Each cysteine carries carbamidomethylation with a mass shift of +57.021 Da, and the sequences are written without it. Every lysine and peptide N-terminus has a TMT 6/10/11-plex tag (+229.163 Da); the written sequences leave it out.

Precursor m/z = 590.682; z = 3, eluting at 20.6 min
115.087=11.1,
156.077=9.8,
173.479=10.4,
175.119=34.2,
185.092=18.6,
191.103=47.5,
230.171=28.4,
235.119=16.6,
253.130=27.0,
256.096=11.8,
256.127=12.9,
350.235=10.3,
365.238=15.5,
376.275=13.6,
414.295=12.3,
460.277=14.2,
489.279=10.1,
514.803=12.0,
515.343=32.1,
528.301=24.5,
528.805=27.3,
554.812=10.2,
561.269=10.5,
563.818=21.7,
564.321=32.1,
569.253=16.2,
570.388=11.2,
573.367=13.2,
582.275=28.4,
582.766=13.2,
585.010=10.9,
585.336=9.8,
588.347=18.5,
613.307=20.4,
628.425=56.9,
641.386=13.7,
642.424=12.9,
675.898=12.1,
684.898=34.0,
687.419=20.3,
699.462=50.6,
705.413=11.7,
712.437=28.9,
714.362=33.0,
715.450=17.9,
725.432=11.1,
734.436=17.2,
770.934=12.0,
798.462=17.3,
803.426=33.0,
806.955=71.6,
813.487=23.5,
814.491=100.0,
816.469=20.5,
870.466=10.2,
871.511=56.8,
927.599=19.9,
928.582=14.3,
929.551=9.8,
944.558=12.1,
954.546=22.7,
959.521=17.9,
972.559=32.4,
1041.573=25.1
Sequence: MVLRPQEVVSVQR
Assignment confidence: 99%
Alternatives: nothing close
Mods: only the fixed ones
Formula: C74[13C]4H137N22[15N]O21S
Explained intensity: 25%
Backbone bonds with an ion: 11 of 12
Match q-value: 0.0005
From protein: UDP-3-O-acyl-N-acetylglucosamine deacetylase (CHLRE_16g653350v5, A0A2K3CSZ9)
Location: 358-370
Observed mass: 1769.024 Da
Order not fixed by the main ion series: P5-Q6
Assigned peaks:
175.119 y(1)
230.171 intact tag
365.238 b(4)²⁺
460.277 b(2)
489.279 y(4)
573.367 b(3)
585.010 p-NH3³⁺
588.347 y(5)
641.386 b(9)²⁺
675.898 b(10)-H2O²⁺
684.898 b(10)²⁺
687.419 y(6)
705.413 y(12)²⁺
712.437 b(4)-NH3
725.432 b(11)-H2O²⁺
734.436 b(11)²⁺
798.462 b(12)²⁺
816.469 y(7)
1041.573 y(9)

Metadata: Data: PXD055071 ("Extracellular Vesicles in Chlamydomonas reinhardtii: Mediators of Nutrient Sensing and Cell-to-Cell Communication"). Species of origin: Chlamydomonas reinhardtii. The sample: material: extracellular vesicles from culture medium. The digestion used trypsin. Acquired on Orbitrap Fusion with HCD.